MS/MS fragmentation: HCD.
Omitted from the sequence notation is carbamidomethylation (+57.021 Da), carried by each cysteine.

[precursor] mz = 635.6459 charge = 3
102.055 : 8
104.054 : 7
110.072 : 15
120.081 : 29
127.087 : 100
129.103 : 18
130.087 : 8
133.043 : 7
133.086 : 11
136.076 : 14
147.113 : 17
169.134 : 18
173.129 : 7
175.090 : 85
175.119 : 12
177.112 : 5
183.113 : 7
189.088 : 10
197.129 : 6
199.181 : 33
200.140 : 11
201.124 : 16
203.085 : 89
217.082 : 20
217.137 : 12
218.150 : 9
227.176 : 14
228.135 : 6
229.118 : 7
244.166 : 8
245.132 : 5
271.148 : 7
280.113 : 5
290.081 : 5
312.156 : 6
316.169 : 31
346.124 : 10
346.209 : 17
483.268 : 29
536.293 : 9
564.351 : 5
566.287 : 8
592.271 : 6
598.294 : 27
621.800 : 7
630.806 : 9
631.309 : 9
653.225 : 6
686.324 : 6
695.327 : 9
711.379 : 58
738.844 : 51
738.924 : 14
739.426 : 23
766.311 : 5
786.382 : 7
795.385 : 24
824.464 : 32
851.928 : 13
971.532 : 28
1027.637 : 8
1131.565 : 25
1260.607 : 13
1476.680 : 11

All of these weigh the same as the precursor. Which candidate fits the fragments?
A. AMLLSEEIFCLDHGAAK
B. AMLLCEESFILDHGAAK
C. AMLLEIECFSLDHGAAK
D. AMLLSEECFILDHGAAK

Option: D; peptide: AMLLSEECFILDHGAAK. Series b and y, matched ions: 17 for A, 14 for B, 12 for C and 19 for D.

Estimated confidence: 0.99
What each peak is: 102.055 [Imm-E] | 104.054 [Imm-M] | 110.072 [Imm-H] | 120.081 [Imm-F] | 129.103 [y1-H2O] | 130.087 [y1-NH3] | 133.043 [Imm-C(cam)] | 147.113 [y1] | 175.090 [a2] | 189.088 [SE-CO internal] | 199.181 [LL-CO internal] | 200.140 [y2-H2O] | 201.124 [y2-NH3] | 203.085 [b2] | 217.082 [SE internal] | 217.137 [ML-CO internal] | 218.150 [y2] | 227.176 [LL internal] | 229.118 [LD internal] | 245.132 [ML internal] | 290.081 [EC internal] | 316.169 [b3] | 346.124 [SEE internal] | 346.209 [y4] | 483.268 [y5] | 566.287 [y10 2+] | 598.294 [y6] | 621.800 [y11-H2O 2+] | 630.806 [y11 2+] | 631.309 [y11 2+ M+1] | 686.324 [y12-H2O 2+] | 695.327 [y12 2+] | 711.379 [y7] | 738.844 [y13 2+] | 786.382 [y14-H2O 2+] | 795.385 [y14 2+] | 824.464 [y8] | 851.928 [y15 2+] | 971.532 [y9] | 1131.565 [y10] | 1260.607 [y11] | 1476.680 [y13]